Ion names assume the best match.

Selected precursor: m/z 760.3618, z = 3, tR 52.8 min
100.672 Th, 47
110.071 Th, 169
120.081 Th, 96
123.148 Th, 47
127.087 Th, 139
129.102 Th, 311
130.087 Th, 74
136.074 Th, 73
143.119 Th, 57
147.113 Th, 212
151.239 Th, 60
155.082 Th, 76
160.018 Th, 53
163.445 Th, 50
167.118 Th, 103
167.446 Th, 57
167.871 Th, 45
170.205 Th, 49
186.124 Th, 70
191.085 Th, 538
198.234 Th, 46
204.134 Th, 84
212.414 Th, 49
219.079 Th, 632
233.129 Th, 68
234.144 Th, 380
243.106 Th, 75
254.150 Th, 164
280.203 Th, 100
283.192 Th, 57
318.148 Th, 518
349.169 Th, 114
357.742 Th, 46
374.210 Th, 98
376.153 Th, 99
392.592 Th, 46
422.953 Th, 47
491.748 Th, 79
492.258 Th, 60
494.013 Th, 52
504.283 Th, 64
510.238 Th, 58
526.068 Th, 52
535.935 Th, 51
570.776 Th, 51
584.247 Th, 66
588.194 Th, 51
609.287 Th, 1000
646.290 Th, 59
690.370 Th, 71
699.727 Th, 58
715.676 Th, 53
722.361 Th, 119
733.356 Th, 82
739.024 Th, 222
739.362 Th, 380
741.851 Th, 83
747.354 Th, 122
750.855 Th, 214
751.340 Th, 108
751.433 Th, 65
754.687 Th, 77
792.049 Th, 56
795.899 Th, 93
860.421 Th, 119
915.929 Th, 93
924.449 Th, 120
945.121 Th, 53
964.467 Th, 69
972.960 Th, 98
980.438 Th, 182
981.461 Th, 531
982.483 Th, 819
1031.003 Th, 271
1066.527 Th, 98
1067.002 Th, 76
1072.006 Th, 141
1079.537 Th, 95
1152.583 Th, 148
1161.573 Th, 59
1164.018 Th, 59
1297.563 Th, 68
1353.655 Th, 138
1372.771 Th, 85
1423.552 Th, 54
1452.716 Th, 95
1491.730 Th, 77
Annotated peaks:
147.113,y1
234.144,y2
349.169,y3
609.287,y5
722.361,y6
982.483,y8
491.748,y8^2
1152.583,y10
1491.730,y13
795.899,y14^2
860.421,y15^2
924.449,y16^2
981.461,y17^2
1031.003,y18^2
1066.527,y19^2
219.079,b2
318.148,b3
1297.563,b12
1067.002,b19^2
129.102,y1-18
130.087,y1-17
964.467,y8-18
915.929,y16-17^2
972.960,y17-17^2
155.082,b2-64
254.150,b3-64
584.247,b11-17^2
191.085,a2
739.024,precursor-64^3
754.687,precursor-17^3
243.106,int. NQ
374.210,int. LPY
110.071,imm. H
136.074,imm. Y
739.362,precursor-64^3 iso1
Plausible peptides:
1. M[+15.9949]AVNQEVSDHGLPYLPYDSK 99%
Mods: oxidation on M1 | Chemical formula: C100H151N25O34S | Share of listed intensity explained: 67% | Backbone bonds with an ion: 14 of 19 | Protein match: Lactoperoxidase (LPO, P22079) | Residues: 330-349 | Species: Homo sapiens | Neutral mass: 2278.064 Da

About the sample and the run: This one is from Homo sapiens. Tandem mass spectra were obtained by HCD.